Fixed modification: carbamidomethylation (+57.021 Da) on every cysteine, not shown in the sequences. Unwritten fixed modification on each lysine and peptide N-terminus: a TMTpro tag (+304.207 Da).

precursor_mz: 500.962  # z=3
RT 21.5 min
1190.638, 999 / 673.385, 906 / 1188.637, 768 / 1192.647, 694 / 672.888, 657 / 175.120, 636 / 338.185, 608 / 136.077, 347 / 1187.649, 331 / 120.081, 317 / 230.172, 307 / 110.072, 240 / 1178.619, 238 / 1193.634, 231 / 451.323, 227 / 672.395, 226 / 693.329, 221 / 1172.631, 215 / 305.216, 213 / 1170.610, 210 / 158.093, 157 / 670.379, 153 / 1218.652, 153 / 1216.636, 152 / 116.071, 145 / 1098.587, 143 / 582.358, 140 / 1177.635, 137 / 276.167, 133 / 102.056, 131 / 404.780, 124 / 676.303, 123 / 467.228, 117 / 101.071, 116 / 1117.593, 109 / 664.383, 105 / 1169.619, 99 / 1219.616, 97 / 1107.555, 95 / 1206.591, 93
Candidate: AKPEEYR, probability 95%
Matched intensity: 25% | Protein match: Conserved oligomeric Golgi complex subunit 7 (Cog7, Q3UM29) | Taxon: Mus musculus
Matched peaks: y1 (175.120); y2 (338.185); y3 (467.228); y5 (693.329); b2(2+) (404.780); b5(2+) (582.358); y1-NH3 (158.093); y5-NH3 (676.303); immonium E (102.056); immonium Y (136.077); tag ion (305.216)

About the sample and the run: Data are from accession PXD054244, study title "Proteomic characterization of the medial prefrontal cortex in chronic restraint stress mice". Source organism: Mus musculus. Recorded for this sample: material: medial prefrontal cortex. For digestion, trypsin was used. Acquired on Orbitrap Fusion Lumos.